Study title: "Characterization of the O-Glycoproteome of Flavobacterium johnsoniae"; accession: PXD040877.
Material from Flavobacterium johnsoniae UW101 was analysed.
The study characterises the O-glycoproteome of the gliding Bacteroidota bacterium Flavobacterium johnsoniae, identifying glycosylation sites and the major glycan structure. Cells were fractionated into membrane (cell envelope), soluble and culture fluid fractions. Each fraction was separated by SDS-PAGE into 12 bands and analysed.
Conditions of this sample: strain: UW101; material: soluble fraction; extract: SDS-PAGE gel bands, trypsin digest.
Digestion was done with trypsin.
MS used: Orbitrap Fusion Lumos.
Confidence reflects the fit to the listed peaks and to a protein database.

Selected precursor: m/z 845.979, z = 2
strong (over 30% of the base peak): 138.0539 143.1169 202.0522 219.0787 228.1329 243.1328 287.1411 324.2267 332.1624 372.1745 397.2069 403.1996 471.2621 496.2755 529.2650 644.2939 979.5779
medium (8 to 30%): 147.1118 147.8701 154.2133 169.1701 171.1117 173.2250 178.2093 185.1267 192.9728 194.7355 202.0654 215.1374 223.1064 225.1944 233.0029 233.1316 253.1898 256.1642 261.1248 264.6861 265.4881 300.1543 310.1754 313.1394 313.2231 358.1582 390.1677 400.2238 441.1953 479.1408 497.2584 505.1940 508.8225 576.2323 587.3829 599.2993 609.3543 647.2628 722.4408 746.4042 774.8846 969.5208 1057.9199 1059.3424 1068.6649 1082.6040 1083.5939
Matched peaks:
143.1169,a2
397.2069,y3
372.1745,internal-IEE
496.2755,y4
979.5779,y8
228.1329,b3
147.1118,y1
171.1117,b2
310.1754,y2
1082.6040,b10
300.1543,internal-GIE
722.4408,y6
599.2993,b6
609.3543,y5
969.5208,b9
Possible sequences:
1. GLGIEELKELIVSYK	high
Formula: C78H131N17O24
Share of listed intensity explained: 26%
Source protein: Ferrous iron transport protein B (Fjoh_0962, A5FLB8)
Taxon: Flavobacterium johnsoniae
Observed mass: 1689.943 Da
Residues the ladder does not order: G1-L2, I4-E6, K8-E9